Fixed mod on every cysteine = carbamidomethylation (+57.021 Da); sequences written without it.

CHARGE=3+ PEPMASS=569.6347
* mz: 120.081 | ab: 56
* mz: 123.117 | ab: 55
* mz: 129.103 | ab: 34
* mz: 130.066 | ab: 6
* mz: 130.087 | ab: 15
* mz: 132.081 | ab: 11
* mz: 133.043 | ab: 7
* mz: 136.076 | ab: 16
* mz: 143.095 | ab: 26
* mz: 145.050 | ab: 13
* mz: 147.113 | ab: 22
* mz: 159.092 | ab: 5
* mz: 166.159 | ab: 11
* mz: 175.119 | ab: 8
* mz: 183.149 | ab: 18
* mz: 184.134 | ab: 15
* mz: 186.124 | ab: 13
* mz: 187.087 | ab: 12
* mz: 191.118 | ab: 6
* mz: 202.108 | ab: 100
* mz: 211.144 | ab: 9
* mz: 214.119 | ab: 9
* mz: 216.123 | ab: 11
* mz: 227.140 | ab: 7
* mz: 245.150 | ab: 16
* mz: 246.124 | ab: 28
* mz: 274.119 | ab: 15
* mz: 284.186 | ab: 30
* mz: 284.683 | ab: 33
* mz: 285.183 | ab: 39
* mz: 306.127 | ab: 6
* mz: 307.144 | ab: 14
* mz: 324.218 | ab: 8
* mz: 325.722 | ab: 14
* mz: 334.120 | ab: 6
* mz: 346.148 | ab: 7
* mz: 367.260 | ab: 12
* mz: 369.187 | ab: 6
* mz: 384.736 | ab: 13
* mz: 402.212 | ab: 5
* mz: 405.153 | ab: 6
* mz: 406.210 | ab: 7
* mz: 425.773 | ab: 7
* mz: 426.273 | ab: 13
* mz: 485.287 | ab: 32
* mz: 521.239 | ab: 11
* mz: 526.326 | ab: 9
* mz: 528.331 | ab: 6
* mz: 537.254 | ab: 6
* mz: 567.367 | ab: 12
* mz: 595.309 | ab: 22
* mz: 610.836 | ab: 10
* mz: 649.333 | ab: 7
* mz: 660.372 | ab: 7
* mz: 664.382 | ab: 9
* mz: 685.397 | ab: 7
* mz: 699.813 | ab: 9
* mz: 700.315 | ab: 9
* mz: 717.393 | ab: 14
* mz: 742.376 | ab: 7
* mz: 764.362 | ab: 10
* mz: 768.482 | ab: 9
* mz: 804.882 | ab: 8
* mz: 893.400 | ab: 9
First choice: SWNVVLFDRGSDALK - probable, 90%
Modified residues: none
Molecular formula: C77H119N21O23
Calculated mass: 1705.8788 Da
Backbone bonds with an ion: 4 of 14
Protein's organism: Ectocarpus siliculosus
Order not shown by the fragments: S1-W2, V5-L14
Assigned peaks: 120.081 = Imm-F, 129.103 = y_1-H2O, 246.124 = a_2, 147.113 = y_1, 274.119 = b_2, 130.087 = y_1-NH3, 717.393 = y_13++, 610.836 = y_11++, 660.372 = y_12++, 159.092 = Imm-W

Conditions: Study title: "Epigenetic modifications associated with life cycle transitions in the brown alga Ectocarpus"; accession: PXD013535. The sample was prepared from Ectocarpus siliculosus. The sample: strain: Ec32; material: histones from isolated nuclei; extract: acid-extracted histones, SDS-PAGE gel band, protease digest. Protein cleavage by trypsin. Mass spectrometer: Q Exactive HF-X. Fragmentation method: HCD.